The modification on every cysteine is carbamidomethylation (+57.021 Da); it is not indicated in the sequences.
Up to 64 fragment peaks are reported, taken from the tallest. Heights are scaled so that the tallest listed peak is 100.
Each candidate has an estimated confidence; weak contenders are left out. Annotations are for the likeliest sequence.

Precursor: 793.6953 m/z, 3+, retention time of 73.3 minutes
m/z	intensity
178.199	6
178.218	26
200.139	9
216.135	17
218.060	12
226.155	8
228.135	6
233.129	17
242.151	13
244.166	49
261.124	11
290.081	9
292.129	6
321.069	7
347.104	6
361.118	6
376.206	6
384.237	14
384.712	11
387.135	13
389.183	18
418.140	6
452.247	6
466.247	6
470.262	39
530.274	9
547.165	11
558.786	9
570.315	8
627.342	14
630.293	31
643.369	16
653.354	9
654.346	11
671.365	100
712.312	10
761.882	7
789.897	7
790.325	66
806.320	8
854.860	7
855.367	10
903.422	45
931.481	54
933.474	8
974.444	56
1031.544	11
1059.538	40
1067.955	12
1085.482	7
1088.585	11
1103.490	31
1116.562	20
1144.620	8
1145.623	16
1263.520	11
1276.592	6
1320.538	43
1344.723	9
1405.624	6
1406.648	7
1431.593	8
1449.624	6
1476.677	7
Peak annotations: a2 = 200.139, internal-GC = 218.060, y2-H2O = 226.155, b2 = 228.135, internal-PY-CO = 233.129, y2 = 244.166, internal-PY = 261.124, internal-CE = 290.081, internal-YQ = 292.129, internal-CC = 321.069, internal-GCE = 347.104, internal-CEA = 361.118, b3 = 384.237, b6(2+) = 384.712, internal-CPE = 387.135, internal-PYQ = 389.183, internal-GCEA = 418.140, y4-H2O = 452.247, b7(2+) = 466.247, y4 = 470.262, b8(2+) = 530.274, internal-CCPE = 547.165, b9(2+) = 558.786, b4 = 570.315, y5 = 630.293, a5 = 643.369, b5-H2O = 653.354, b5 = 671.365, y6 = 790.325, y14(2+) = 854.860, y14(2+) M+1 = 855.367, b7 = 931.481, y8 = 974.444, a8 = 1031.544, b8 = 1059.538, y17-NH3(2+) = 1067.955, y9-H2O = 1085.482, y9 = 1103.490, b9 = 1116.562, y10 = 1263.520, b10 = 1276.592, y11 = 1320.538, b11 = 1405.624, b12 = 1476.677
Match: NLRWTPYQGCEALCCPEPK
ID confidence: 0.99
Modifications: only the fixed ones
Theoretical neutral mass: 2378.0606 Da
Bond coverage: 15 of 18
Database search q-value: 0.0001
Observed mass: 2378.064 Da
Order not shown by the fragments: N1-L2, P16-E17, P18-K19

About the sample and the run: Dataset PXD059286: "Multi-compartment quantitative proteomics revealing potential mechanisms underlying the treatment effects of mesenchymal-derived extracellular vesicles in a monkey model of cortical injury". Origin (species): Macaca mulatta. Sample details: material: depleted plasma; health: cortical injury of primary motor cortex; time: 14 days after injury (before second infusion). Peptides were produced with trypsin as the protease. Fragmentation by HCD; spectra measured on Orbitrap Fusion Lumos.